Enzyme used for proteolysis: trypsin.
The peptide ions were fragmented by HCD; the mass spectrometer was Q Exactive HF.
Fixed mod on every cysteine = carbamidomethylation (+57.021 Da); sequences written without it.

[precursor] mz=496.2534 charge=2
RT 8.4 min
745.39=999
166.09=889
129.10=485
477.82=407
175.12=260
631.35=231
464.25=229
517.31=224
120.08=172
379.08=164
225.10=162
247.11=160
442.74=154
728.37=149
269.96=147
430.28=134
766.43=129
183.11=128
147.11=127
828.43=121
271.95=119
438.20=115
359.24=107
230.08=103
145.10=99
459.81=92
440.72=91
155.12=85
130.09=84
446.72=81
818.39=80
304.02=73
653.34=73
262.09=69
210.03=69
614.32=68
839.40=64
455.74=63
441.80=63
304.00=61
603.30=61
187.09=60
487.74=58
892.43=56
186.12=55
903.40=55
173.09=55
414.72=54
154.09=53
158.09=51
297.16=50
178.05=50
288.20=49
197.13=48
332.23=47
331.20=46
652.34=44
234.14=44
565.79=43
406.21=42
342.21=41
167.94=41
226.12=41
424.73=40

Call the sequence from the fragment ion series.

The precursor, m/z 496.2534 with charge state 2+, has neutral mass 990.492 Da.

Beginning at water plus a proton (19.018), read the y ions from the C-terminus:
y1 175.12: +156.10 = R
y2 288.20: +113.08 = L/I
y3 359.24: +71.04 = A
y4 430.28: +71.04 = A
y5 517.31: +87.03 = S
y6 631.35: +114.04 = N
y7 745.39: +114.04 = N
y8 892.43: +147.04 = M(+15.99)
From: last y ion; to: whole peptide (MH+); difference: 99.07 = V

Answer: the peptide is VM(ox)NNSAALR, with calculated mass 990.492 Da. These steps cannot tell L from I.

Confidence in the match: very high
Fragment assignments: 175.12 y1+ | 288.20 y2+ | 359.24 y3+ | 430.28 y4+ | 517.31 y5+ | 631.35 y6+ | 745.39 y7+ | 892.43 y8+ | 446.72 y8++ | 247.11 b2+ | 158.09 y1-NH3+ | 342.21 y3-NH3+ | 614.32 y6-NH3+ | 728.37 y7-NH3+ | 828.43 y8-CH4SO+ | 414.72 y8-CH4SO++ | 438.20 y8-NH3++ | 183.11 b2-CH4SO+ | 297.16 b3-CH4SO+ | 464.25 p-CH4SO++ | 487.74 p-NH3++